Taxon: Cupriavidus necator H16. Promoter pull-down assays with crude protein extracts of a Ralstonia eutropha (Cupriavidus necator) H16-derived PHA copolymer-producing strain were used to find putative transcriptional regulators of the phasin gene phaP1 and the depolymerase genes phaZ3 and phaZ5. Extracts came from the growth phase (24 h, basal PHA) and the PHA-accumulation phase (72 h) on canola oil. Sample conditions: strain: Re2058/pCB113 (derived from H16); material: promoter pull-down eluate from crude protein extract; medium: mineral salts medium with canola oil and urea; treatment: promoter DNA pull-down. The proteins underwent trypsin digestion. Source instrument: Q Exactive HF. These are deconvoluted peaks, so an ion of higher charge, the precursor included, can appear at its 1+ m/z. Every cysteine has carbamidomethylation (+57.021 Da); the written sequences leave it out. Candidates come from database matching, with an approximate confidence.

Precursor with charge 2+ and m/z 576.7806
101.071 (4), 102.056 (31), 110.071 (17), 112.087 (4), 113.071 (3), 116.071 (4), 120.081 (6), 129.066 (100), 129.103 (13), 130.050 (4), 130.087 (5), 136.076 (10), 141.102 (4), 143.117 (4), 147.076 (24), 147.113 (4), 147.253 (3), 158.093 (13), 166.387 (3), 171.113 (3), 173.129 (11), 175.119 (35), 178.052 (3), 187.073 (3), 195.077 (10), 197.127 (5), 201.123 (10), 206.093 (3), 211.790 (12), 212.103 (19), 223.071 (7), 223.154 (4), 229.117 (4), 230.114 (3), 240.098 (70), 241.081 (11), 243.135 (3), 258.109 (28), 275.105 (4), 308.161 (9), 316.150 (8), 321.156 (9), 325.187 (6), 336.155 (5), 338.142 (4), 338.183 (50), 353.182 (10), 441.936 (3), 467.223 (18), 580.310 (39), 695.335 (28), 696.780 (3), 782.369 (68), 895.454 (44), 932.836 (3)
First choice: EQLSDIEYR - 99%
Calculated monoisotopic mass: 1151.5459 Da
Mass error: +0.7 ppm
Backbone bonds with an ion: 7 of 8
Protein match: Peptide methionine sulfoxide reductase MsrB (pmsR, Q0KBH2)
Protein positions: 12-20
Precursor neutral mass: 1151.547 Da
Order not fixed by the main ion series: E1-Q2
Assignments:
- 240.10: b2-H2O
- 782.37: y6
- 338.18: y2
- 895.45: y7
- 580.31: y4
- 175.12: y1
- 102.06: a1
- 258.11: b2
- 695.34: y5
- 467.22: y3
- 158.09: y1-NH3
- 241.08: b2-NH3
- 173.13: LS-CO internal
- 136.08: imm. Y
- 201.12: LS internal
- 353.18: b3-H2O
- 321.16: y2-NH3
- 316.15: LSD internal
- 112.09: imm. R-NH3
- 101.07: imm. Q
- 229.12: DI internal
- 230.11: a2
- 243.14: IE internal